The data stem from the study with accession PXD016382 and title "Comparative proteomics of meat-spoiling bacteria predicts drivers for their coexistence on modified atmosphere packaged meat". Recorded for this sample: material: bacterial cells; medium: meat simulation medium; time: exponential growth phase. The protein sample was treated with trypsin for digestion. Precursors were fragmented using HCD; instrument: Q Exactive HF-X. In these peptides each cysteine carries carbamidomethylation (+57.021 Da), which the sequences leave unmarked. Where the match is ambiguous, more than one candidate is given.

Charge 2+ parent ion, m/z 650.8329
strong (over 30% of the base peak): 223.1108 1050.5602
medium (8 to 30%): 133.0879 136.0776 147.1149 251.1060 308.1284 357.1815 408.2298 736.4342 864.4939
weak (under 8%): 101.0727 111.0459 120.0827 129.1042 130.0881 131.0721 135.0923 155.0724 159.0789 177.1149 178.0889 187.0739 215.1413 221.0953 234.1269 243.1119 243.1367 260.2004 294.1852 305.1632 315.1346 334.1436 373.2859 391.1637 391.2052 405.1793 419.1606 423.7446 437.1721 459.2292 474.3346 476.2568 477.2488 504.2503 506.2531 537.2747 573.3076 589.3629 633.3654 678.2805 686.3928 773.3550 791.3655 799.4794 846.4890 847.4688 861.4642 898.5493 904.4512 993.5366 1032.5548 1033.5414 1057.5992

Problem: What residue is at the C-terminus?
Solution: Lysine (K).

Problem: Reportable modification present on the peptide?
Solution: Negative.

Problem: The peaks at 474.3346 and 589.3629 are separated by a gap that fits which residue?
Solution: The distance between the peaks is 115.0283, which fits the residue mass of aspartate (D), 115.0269.

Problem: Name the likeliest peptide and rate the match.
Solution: SYGEQFDTLLK (0.99)

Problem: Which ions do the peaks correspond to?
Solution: 223.1108 (a2), 1050.5602 (y9), 251.1060 (b2), 136.0776 (immonium Y), 736.4342 (y6), 147.1149 (y1), 864.4939 (y7), 308.1284 (b3), 187.0739 (GE internal), 474.3346 (y4), 589.3629 (y5), 129.1042 (y1-H2O), 260.2004 (y2), 847.4688 (y7-NH3), 120.0827 (immonium F), 130.0881 (y1-NH3), 993.5366 (y8), 315.1346 (GEQ internal), 101.0727 (immonium Q), 373.2859 (y3), 159.0789 (GE-CO internal), 423.7446 (y7-H2O(2+)), 1033.5414 (y9-NH3), 215.1413 (TL internal), 221.0953 (YG internal), 391.1637 (QFD internal), 419.1606 (b4-H2O), 405.1793 (EQF internal), 846.4890 (y7-H2O), 437.1721 (b4), 1032.5548 (y9-H2O)